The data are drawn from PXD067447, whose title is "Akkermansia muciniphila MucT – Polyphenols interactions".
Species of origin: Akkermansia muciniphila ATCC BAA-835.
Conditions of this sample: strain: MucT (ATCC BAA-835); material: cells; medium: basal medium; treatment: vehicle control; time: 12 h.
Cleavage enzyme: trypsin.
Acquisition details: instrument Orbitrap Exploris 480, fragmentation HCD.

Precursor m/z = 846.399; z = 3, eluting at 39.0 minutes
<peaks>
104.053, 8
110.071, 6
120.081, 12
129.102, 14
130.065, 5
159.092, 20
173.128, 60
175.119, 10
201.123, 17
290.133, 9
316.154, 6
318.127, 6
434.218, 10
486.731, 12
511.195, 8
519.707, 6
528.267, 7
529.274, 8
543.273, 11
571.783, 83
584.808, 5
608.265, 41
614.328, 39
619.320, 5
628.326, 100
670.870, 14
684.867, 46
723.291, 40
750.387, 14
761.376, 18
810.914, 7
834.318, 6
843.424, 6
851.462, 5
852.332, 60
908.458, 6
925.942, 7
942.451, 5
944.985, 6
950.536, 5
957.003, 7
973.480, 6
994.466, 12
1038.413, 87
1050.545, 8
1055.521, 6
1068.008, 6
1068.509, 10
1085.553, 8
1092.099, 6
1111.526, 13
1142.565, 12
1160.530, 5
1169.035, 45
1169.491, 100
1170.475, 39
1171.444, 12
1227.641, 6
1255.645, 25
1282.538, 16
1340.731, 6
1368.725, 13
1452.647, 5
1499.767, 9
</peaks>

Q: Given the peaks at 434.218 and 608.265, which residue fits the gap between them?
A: Gap of 174.047 observed, consistent with residue mass 174.046 for cysteine (C) with propionamide.

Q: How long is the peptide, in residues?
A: 21 amino acid residues.

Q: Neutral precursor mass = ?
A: A neutral mass of 2536.175 Da follows from (m/z − 1.00728) × 3.

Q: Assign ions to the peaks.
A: [(175.119, "y1"), (434.218, "y4"), (608.265, "y5"), (723.291, "y6"), (852.332, "y7"), (1038.413, "y8"), (519.707, "y8^2+"), (1282.538, "y10"), (1452.647, "y12"), (925.942, "y15^2+"), (994.466, "y16^2+"), (1068.008, "y17^2+"), (1111.526, "y18^2+"), (1169.035, "y19^2+"), (201.123, "b2"), (316.154, "b3"), (486.731, "b8^2+"), (543.273, "b9^2+"), (1142.565, "b10"), (571.783, "b10^2+"), (1255.645, "b11"), (628.326, "b11^2+"), (1368.725, "b12"), (684.867, "b12^2+"), (1499.767, "b13"), (750.387, "b13^2+"), (834.318, "y7-H2O"), (511.195, "y8-NH3^2+"), (1160.530, "y19-NH3^2+"), (1068.509, "b9-NH3"), (619.320, "b11-H2O^2+"), (173.128, "a2"), (1227.641, "a11"), (1340.731, "a12"), (290.133, "int MW-CO"), (318.127, "int MW"), (528.267, "int SFHR"), (104.053, "imm. M"), (110.071, "imm. H"), (120.081, "imm. F"), (159.092, "imm. W")]

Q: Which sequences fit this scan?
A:
- TVDSFHRELGLIMWEDC[+71.0371]GMAR: probable

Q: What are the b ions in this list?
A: b2, b3, b8, b9, b10, b11, b12 and b13.

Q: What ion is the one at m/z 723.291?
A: m/z: 723.291 | Ion: y6 | Description: the last 6 residues (DCGMAR), charge 1+

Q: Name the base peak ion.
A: m/z 628.326 is due to b11^2+, that is, the first 11 residues (TVDSFHRELGL), charge 2+.

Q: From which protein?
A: succinate dehydrogenase (Amuc_0985, B2UQS9), residues 512 to 532.